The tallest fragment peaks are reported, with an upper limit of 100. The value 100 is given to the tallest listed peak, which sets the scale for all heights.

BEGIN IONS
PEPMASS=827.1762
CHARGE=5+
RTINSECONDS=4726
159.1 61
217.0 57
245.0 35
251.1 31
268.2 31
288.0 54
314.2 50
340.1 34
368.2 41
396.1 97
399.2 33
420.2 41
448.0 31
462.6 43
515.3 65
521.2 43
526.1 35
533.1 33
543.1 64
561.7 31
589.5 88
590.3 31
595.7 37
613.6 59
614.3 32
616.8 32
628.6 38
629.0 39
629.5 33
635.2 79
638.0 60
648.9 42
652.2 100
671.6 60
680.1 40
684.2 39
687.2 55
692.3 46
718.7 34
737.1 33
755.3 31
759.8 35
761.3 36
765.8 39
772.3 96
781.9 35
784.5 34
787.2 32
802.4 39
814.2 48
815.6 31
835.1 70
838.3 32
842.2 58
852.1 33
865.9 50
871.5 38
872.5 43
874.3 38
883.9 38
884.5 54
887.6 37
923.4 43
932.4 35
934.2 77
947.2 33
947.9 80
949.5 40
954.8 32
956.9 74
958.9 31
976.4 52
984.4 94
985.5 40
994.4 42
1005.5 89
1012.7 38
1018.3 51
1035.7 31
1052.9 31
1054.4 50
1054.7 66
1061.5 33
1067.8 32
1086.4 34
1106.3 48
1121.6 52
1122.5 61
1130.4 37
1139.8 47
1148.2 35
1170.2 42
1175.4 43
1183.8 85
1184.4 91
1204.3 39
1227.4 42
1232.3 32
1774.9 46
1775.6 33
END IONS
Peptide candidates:
  [Gln->pyro-Glu]-QFHFHWGSTDDC[Carbamidomethyl]GSEHLVDGAPFSAELHLVHWNSTK: 99%
Elemental formula: C186H255N51O56S
Monoisotopic mass: 4130.8394 Da
Precursor mass error: +1.3 ppm
Cleavages seen: 13 of 35
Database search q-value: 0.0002
Residues whose order the peaks leave open: Q1-H3, W6-G7, S8-L17, V18-G20, F23-L27, W32-K36
Fragment annotation: 159.1 is immonium W; 368.2 is a3; 396.1 is b3; 543.1 is b4; 635.2 is y5; 680.1 is b5; 772.3 is y6; 871.5 is y7; 923.4 is b7; 984.4 is y8; 985.5 is y8 isotope; 1054.7 is y19++; 1121.6 is y9; 1148.2 is b20++; 1184.4 is b21++; 1232.3 is b22++

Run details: Digestion was done with trypsin. Note that fragmentation was by HCD. Fragment m/z values are accurate only to about 0.5.